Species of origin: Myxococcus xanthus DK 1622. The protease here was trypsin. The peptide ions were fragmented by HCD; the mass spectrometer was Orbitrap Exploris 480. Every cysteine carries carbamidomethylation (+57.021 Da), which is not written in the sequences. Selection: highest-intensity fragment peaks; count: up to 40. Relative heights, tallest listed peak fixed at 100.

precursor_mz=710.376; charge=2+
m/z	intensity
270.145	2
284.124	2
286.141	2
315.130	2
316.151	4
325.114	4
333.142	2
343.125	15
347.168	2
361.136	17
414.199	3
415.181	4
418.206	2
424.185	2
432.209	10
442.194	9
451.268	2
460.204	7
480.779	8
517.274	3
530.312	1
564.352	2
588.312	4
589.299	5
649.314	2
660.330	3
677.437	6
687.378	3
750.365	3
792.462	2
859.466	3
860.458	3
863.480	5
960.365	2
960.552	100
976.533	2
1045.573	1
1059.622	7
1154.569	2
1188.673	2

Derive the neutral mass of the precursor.
Take the m/z, subtract 1.00728, multiply what remains by 2, and you get 1418.737 Da.

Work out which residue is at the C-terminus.
Arginine, i.e. R.

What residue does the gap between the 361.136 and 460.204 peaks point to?
The residue matching the gap of 99.068 is valine (V), residue mass 99.068.

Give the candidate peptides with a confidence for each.
SGSEVPADLLYLR 99%

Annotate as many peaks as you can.
284.12: int PAD
316.15: int SEV
333.14: a4
343.13: b4-H2O
361.14: b4
432.21: a5
442.19: b5-H2O
451.27: y3
460.20: b5
480.78: y8^2
530.31: y9^2
564.35: y4
677.44: y5
792.46: y6
960.55: y8
1059.62: y9
1188.67: y10

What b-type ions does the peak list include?
b4 and b5.

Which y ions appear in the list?
y3, y4, y5, y6, y8, y9 and y10.